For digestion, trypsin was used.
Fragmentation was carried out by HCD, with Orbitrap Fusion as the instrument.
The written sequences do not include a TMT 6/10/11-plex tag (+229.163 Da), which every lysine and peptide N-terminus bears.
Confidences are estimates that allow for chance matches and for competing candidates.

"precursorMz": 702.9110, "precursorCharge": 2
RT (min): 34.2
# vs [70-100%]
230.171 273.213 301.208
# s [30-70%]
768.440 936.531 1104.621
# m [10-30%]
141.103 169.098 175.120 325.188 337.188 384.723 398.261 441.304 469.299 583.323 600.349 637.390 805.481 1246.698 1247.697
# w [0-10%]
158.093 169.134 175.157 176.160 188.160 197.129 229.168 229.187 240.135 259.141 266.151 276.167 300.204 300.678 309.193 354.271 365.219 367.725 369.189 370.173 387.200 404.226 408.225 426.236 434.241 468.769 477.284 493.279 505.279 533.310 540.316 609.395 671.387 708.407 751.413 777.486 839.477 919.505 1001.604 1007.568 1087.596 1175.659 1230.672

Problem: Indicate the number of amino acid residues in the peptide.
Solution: Its length is 12 residues.

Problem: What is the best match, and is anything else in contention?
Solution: APAPAPAPVQTR - 0.99

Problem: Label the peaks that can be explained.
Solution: 141.10 internal PA-CO | 158.09 y1-NH3+ | 169.10 internal PA | 169.13 internal PV-CO | 175.12 y1+ | 197.13 internal PV | 230.17 intact tag | 240.14 internal APA | 259.14 y2-NH3+ | 266.15 internal PAP | 273.21 a1+ | 276.17 y2+ | 301.21 b1+ | 325.19 internal PVQ | 337.19 internal PAPA | 365.22 internal PAPV | 384.72 y7++ | 387.20 y3-NH3+ | 398.26 b2+ | 404.23 y3+ | 426.24 internal PVQT | 434.24 internal PAPAP | 441.30 a3+ | 468.77 y9++ | 469.30 b3+ | 493.28 internal PAPVQ | 505.28 internal PAPAPA | 533.31 internal PAPAPV | 583.32 y5-NH3+ | 600.35 y5+ | 609.40 a5+ | 637.39 b5+ | 671.39 y6+ | 751.41 y7-NH3+ | 768.44 y7+ | 777.49 a7+ | 805.48 b7+ | 839.48 y8+ | 919.51 y9-NH3+ | 936.53 y9+ | 1001.60 b9+ | 1007.57 y10+ | 1087.60 y11-NH3+ | 1104.62 y11+